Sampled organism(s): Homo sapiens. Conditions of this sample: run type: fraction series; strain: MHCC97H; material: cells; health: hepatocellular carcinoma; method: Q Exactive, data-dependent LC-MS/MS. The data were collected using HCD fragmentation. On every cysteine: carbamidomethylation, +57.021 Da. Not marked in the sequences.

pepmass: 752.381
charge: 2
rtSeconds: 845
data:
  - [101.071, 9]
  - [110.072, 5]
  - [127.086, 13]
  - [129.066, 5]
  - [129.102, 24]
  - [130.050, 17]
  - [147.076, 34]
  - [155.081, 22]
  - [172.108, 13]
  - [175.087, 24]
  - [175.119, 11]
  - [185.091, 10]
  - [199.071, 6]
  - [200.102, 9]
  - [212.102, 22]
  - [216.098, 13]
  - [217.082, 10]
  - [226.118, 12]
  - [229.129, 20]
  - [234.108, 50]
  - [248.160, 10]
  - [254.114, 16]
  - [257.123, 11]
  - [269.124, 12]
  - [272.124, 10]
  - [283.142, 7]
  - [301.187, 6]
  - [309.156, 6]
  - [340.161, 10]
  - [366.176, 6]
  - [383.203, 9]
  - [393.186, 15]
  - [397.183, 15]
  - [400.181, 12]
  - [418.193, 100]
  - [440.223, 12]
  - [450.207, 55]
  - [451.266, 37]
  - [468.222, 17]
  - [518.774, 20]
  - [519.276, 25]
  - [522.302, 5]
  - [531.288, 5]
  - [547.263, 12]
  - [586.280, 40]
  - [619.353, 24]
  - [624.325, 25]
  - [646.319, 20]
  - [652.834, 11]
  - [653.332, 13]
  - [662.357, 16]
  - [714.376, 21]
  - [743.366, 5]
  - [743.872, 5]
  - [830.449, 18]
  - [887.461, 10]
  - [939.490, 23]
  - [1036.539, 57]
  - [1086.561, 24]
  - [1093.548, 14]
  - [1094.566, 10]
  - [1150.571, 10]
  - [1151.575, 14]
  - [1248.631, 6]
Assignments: 147.076 (y1); 234.108 (y2); 418.193 (y4); 586.280 (y6); 714.376 (y7); 939.490 (y9); 1036.539 (y10); 518.774 (y10 2+); 1093.548 (y11); 1150.571 (y12); 624.325 (y13 2+); 652.834 (y14 2+); 129.066 (b2); 200.102 (b3); 257.123 (b4); 468.222 (b7); 1086.561 (b13); 130.050 (y1-NH3); 216.098 (y2-H2O); 217.082 (y2-NH3); 400.181 (y4-H2O); 393.186 (b6-H2O); 450.207 (b7-H2O); 547.263 (b8-H2O); 101.071 (a2); 172.108 (a3); 229.129 (a4); 440.223 (a7); 743.366 (p-H2O 2+); 743.872 (p-NH3 2+); 127.086 (GP-CO internal); 155.081 (GP internal); 185.091 (PS internal); 212.102 (GPG internal); 226.118 (PQ internal); 254.114 (PSS-H2O internal); 269.124 (GPGG internal); 272.124 (PSS internal); 283.142 (GAGP internal); 309.156 (PGGP internal); 451.266 (PPQK internal); 522.302 (PQKPA internal); 619.353 (PPQKPA internal); 519.276 (y10 2+ M+1); 653.332 (y14 2+ M+1)
Assignment: AGAGPGGPPQKPAPSSQ
Assignment confidence: 99%
Mods: none
Explained intensity: 80%
From protein: U3 small nucleolar RNA-associated protein 18 homolog (UTP18, Q9Y5J1)
Position in protein: 31-47
Species: Homo sapiens
Observed mass: 1502.747 Da
Residues whose order the peaks leave open: A1-G2, P9-Q10, P12-A13, P14-S15